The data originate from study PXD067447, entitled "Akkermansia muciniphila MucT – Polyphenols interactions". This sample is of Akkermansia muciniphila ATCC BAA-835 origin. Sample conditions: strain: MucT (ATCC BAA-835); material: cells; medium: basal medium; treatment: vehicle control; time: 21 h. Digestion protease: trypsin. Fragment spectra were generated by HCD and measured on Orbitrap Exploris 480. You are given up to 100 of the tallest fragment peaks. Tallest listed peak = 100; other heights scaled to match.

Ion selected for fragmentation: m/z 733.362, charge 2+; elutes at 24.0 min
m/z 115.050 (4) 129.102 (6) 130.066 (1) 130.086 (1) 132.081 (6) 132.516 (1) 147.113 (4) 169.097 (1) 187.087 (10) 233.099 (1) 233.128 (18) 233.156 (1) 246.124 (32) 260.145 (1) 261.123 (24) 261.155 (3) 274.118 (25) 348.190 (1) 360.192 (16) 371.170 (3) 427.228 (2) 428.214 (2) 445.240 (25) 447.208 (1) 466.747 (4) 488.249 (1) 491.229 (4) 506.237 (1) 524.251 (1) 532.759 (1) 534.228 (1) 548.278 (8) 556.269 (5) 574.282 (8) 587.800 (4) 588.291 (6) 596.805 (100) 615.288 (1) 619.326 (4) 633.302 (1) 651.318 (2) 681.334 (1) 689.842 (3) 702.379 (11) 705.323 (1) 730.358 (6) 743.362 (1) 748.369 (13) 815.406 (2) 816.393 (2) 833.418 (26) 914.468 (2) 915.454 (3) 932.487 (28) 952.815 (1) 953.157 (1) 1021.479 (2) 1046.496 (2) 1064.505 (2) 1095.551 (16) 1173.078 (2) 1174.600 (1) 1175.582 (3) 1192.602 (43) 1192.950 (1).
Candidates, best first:
#1 SWPYVMKEPSNK - confident, 99%
Modifications: none; Formula: C67H100N16O19S; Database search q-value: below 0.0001; Protein match: beta-galactosidase (Amuc_0824, B2UQC2); Residues: 138-149; Organism: Akkermansia muciniphila
Matched peaks: 129.102 [y1-H2O] | 130.086 [y1-NH3] | 147.113 [y1] | 233.128 [int. PY-CO] | 246.124 [a2] | 260.145 [int. MK] | 261.123 [int. PY] | 261.155 [y2] | 274.118 [b2] | 348.190 [y3] | 360.192 [int. PYV] | 371.170 [b3] | 427.228 [y4-H2O] | 428.214 [y4-NH3] | 445.240 [y4] | 466.747 [y8²⁺] | 491.229 [int. PYVM] | 548.278 [y9²⁺] | 556.269 [y5-H2O] | 574.282 [y5] | 587.800 [y10-H2O²⁺] | 588.291 [y10-NH3²⁺] | 596.805 [y10²⁺] | 615.288 [b5-H2O] | 619.326 [int. PYVMK] | 633.302 [b5] | 681.334 [y11-NH3²⁺] | 689.842 [y11²⁺] | 702.379 [y6] | 748.369 [int. PYVMKE] | 815.406 [y7-H2O] | 816.393 [y7-NH3] | 833.418 [y7] | 914.468 [y8-H2O] | 915.454 [y8-NH3] | 932.487 [y8] | 1021.479 [b8] | 1095.551 [y9] | 1174.600 [y10-H2O] | 1175.582 [y10-NH3] | 1192.602 [y10]